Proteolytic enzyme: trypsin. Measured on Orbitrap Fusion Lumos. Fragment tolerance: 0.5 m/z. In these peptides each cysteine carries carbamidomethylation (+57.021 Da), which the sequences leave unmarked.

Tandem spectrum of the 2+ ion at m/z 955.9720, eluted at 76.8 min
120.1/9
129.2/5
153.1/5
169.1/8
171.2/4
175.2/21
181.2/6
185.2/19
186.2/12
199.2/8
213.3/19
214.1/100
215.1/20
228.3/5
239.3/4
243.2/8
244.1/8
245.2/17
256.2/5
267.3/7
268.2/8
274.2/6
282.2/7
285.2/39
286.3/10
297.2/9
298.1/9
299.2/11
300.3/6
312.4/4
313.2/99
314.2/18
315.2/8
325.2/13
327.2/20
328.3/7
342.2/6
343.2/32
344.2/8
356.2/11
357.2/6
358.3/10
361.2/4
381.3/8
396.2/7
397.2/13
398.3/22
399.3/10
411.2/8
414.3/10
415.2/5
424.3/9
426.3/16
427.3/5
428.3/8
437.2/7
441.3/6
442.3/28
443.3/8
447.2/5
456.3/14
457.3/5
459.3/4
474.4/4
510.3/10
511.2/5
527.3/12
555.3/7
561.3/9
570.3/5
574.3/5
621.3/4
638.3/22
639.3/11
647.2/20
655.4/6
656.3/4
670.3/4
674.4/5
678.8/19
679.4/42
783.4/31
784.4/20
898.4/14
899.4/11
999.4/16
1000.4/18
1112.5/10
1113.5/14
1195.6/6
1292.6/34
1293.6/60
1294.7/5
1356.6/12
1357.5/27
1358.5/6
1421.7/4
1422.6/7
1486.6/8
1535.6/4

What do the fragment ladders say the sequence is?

With m/z 955.9720 and charge 2+, the precursor has a neutral mass of 1909.929 Da.

From a start of water plus a proton (19.018), the y ions read from the C-terminal end:
y1 175.2: +156.2 = R
y2 274.2: +99.0 = V
y3 437.2: +163.0 = Y
y(n) 655.4: +218.2 = a gap that fits A + F, or A + M(+15.99), or M + S (order open)
y(n) 783.4: +128.0 = K/Q
y(n) 898.4: +115.0 = D
y(n) 999.4: +101.0 = T
y(n) 1112.5: +113.1 = L/I
y(n) 1356.6: +244.1 = a gap that fits D + E, or F + P, or L/I + M, or M(+15.99) + P (order open)
Between the last y ion and the whole peptide (MH+): 554.3 = a gap (residues unknown)

Here is the b series, read from the N-terminus and starting from a proton (1.007):
b(n) 214.1: +213.1 = a gap that fits G + R, or N + V (order open)
b(n) 313.2: +99.1 = V
b(n) 426.3: +113.1 = L/I
b(n) 555.3: +129.0 = E

That gives <213.1>VLE<244.1>LTD(K/Q)<218.2>YVR; these steps do not settle the rest. L is written for L/I.

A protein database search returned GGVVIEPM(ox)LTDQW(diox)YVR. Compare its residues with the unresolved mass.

The gap of 213.1 is GGV, calculated 213.111.
The gap of 244.1 is PM(ox), calculated 244.088.
The gap of 218.2 is W(diox), calculated 218.069.
The whole peptide comes to 1909.924 Da, against 1909.929 measured.

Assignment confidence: 0.90
Peak labels: 175.2 y1 | 274.2 y2 | 437.2 y3 | 655.4 y4 | 783.4 y5 | 898.4 y6 | 999.4 y7 | 1112.5 y8 | 1356.6 y10 | 678.8 y10^2 | 214.1 b3 | 313.2 b4 | 426.3 b5 | 555.3 b6 | 256.2 y2-H2O | 638.3 y4-NH3 | 621.3 y9-H2O^2 | 285.2 a4 | 398.3 a5 | 527.3 a6 | 427.3 b5+i | 639.3 y4-NH3+i | 784.4 y5+i